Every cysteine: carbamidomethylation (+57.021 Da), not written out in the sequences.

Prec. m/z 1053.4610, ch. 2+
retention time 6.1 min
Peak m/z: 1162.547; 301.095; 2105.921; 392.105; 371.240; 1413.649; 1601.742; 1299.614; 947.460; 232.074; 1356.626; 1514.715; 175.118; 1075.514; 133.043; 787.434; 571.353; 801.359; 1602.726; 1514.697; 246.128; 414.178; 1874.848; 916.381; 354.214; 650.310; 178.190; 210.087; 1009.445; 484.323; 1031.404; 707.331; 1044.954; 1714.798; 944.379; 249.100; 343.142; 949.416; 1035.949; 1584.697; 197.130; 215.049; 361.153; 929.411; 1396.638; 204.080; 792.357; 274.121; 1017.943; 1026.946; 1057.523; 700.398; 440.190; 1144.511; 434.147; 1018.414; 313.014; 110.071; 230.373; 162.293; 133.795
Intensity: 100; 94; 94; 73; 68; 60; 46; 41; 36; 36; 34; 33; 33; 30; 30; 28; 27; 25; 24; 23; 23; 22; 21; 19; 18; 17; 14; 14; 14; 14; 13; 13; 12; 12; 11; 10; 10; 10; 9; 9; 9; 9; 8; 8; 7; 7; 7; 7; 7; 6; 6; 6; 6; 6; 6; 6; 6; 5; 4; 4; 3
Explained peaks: 175.118 y1+; 371.240 y3+; 484.323 y4+; 571.353 y5+; 700.398 y6+; 787.434 y7+; 947.460 y8+; 1075.514 y9+; 1162.547 y10+; 1299.614 y11+; 650.310 y11++; 1356.626 y12+; 1413.649 y13+; 707.331 y13++; 1514.697 y14+; 1601.742 y15+; 801.359 y15++; 1714.798 y16+; 1874.848 y17+; 1017.943 y18++; 232.074 b2+; 392.105 b3+; 944.379 b9+; 1031.404 b10+; 354.214 y3-NH3+; 1057.523 y9-H2O+; 1396.638 y13-NH3+; 1584.697 y15-NH3+; 792.357 y15-H2O++; 929.411 y17-NH3++; 1009.445 y18-NH3++; 204.080 a2+; 916.381 a9+; 1044.954 precursor-NH3++; 2105.921 precursor+; 197.130 internal PV; 246.128 internal CI-CO; 274.121 internal CI; 343.142 internal CIS-H2O; 361.153 internal CIS; 110.071 Imm-H; 133.043 Imm-C(cam)
Shortlist:
- ACCISTGGHSQCSESLPVR	99%
Modified residues: only the fixed ones
Calculated mass: 2104.9088 Da
Explained intensity: 79%
Precursor neutral mass: 2104.907 Da

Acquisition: Proteins were proteolysed with trypsin. Which instrument? Orbitrap Fusion Lumos.